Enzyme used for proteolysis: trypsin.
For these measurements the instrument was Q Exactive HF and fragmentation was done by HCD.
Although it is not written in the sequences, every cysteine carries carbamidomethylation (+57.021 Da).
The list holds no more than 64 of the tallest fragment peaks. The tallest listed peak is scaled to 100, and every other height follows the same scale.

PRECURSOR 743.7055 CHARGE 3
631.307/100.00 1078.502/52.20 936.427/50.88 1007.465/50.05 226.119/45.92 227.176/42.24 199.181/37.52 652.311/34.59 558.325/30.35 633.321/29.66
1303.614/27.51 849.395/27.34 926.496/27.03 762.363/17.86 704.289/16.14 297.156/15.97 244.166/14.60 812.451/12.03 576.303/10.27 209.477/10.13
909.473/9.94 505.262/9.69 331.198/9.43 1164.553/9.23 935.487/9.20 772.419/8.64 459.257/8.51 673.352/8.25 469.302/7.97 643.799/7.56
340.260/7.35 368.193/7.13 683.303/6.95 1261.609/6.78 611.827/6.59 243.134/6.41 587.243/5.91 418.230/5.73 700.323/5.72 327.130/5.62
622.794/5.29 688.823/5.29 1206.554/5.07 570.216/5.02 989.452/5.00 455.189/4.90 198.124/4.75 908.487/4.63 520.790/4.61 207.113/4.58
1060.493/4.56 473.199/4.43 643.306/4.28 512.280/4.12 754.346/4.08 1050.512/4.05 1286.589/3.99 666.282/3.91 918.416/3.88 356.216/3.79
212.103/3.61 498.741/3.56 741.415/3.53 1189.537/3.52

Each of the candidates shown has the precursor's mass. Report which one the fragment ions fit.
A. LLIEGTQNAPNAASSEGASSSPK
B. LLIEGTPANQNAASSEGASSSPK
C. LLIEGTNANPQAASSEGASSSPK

Choose C, LLIEGTNANPQAASSEGASSSPK.

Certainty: very high
Fragment assignments: int. PQ-CO at 198.124, a2 at 199.181, int. NP at 212.103, int. PQ at 226.119, b2 at 227.176, int. IE at 243.134, y2 at 244.166, int. PQA at 297.156, y3 at 331.198, b3 at 340.260, int. LIE at 356.216, int. PQAA at 368.193, y4 at 418.230, b4 at 469.302, y5 at 505.262, y6 at 576.303, y7 at 633.321, y14-H2O^2+ at 643.306, y14-NH3^2+ at 643.799, y14^2+ at 652.311, y15-H2O^2+ at 700.323, b7 at 741.415, y8 at 762.363, b8 at 812.451, y9 at 849.395, b9-H2O at 908.487, b9-NH3 at 909.473, y10-H2O at 918.416, b9 at 926.496, y10 at 936.427, y11-H2O at 989.452, y11 at 1007.465, y12-H2O at 1060.493, y12 at 1078.502, y13-NH3 at 1189.537, y13 at 1206.554, y14-NH3 at 1286.589, y14 at 1303.614